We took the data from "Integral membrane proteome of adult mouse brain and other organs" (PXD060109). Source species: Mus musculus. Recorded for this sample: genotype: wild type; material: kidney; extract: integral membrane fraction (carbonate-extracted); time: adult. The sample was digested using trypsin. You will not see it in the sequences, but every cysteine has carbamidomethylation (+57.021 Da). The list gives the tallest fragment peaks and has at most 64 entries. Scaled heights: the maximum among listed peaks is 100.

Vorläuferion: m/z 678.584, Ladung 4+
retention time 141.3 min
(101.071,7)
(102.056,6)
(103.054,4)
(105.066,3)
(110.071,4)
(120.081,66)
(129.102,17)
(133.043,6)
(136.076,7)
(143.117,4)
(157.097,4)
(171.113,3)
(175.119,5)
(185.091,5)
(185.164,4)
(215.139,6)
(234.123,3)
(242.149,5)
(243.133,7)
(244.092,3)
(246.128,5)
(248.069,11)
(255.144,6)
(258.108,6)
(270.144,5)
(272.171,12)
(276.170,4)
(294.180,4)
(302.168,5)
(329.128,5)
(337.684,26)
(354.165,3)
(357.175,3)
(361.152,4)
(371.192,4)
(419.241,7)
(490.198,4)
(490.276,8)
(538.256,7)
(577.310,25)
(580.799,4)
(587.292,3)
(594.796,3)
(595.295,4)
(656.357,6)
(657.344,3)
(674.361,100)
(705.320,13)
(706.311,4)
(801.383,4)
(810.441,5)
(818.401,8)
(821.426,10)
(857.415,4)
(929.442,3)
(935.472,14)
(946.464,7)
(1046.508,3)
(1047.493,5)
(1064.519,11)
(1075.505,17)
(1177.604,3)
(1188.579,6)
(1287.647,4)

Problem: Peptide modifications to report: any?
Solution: None.

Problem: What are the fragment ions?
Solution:
| m/z | ion |
|---|---|
| 175.12 | y1 +R |
| 272.17 | y2 +P |
| 419.24 | y3 +F |
| 490.28 | y4 +A |
| 577.31 | y5 +S |
| 674.36 | y6 +P |
| 337.68 | y6²⁺ |
| 821.43 | y7 +F |
| 935.47 | y8 +N |
| 1064.52 | y9 +E |
| 1177.60 | y10 +I |
| 276.17 | b2 +FK |
| 705.32 | b6 |
| 818.40 | b7 +L |
| 946.46 | b8 +Q |
| 1075.51 | b9 +E |
| 538.26 | b9²⁺ |
| 1188.58 | b10 +I |
| 594.80 | b10²⁺ |
| 1287.65 | b11 +V |
| 255.14 | y2-NH3 |
| 656.36 | y6-H2O |
| 657.34 | y6-NH3 |
| 1046.51 | y9-H2O |
| 1047.49 | y9-NH3 |
| 801.38 | b7-NH3 |
| 929.44 | b8-NH3 |
| 157.10 | int PS-CO |
| 185.09 | int PS |
| 215.14 | int EL-CO |
| 242.15 | int LQ |
| 243.13 | int EL |
| 244.09 | int DQ |
| 248.07 | int SC |
| 258.11 | int QE |
| 357.18 | int IEN |
| 361.15 | int SCI |
| 371.19 | int QEL |
| 490.20 | int SCIE |
| 101.07 | immonium Q |
| 102.06 | immonium E |
| 120.08 | immonium F |
| 133.04 | immonium C(cam) |
| 595.30 | b10²⁺ iso1 |

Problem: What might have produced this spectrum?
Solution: FKGDQELQEIVSCIENFPSAFPR 0.99

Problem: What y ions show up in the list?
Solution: y1, y2, y3, y4, y5, y6, y7, y8, y9 and y10.

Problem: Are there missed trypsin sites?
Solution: Count: 1. Location: after K2.

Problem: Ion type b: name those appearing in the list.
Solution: b2, b6, b7, b8, b9, b10 and b11.

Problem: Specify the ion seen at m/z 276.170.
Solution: m/z 276.170 is labelled b2, which refers to the first 2 residues (FK), charge 1+.